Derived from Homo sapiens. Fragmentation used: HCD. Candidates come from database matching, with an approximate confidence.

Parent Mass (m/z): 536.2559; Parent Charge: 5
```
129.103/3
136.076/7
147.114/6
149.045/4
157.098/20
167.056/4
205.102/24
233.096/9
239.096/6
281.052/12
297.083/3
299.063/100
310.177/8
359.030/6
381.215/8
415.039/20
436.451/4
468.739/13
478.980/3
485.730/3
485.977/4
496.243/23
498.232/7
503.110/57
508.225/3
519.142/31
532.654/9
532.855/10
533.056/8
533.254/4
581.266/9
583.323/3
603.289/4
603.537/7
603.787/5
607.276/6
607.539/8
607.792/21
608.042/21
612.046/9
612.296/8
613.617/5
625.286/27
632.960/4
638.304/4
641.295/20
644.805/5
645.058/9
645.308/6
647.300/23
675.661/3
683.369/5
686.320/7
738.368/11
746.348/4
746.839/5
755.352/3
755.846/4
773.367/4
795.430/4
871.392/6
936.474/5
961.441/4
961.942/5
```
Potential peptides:
  TMQFISHRFPEDHDPTIEDAYK [almost certain, 99%]
PTMs: none
Chemical formula: C119H173N31O38S
Order not fixed by the main ion series: T1-M2, Q3-F4, S6-D14
Fragment ions:
```
129.103/3 y1-18
136.076/7 imm Y
147.114/6 y1
149.045/4 none
157.098/20 none
167.056/4 none
205.102/24 a2
233.096/9 b2
239.096/6 none
281.052/12 none
297.083/3 none
299.063/100 none
310.177/8 y2
359.030/6 none
381.215/8 y3
415.039/20 none
436.451/4 none
468.739/13 y8^2
478.980/3 none
485.730/3 none
485.977/4 none
496.243/23 y4
498.232/7 none
503.110/57 none
508.225/3 b4
519.142/31 none
532.654/9 precursor-18^5
532.855/10 precursor-17^5
533.056/8 precursor-17^5 isotope
533.254/4 precursor-17^5 2nd isotope
581.266/9 b14^3
583.323/3 none
603.289/4 none
603.537/7 none
603.787/5 none
607.276/6 y5-18
607.539/8 none
607.792/21 none
608.042/21 none
612.046/9 none
612.296/8 none
613.617/5 b15^3
625.286/27 y5
632.960/4 none
638.304/4 none
641.295/20 none
644.805/5 none
645.058/9 none
645.308/6 none
647.300/23 b16^3
675.661/3 none
683.369/5 none
686.320/7 y17^3
738.368/11 y6
746.348/4 none
746.839/5 none
755.352/3 none
755.846/4 none
773.367/4 none
795.430/4 none
871.392/6 b14^2
936.474/5 y8
961.441/4 b16-18^2
961.942/5 b16-18^2 isotope
```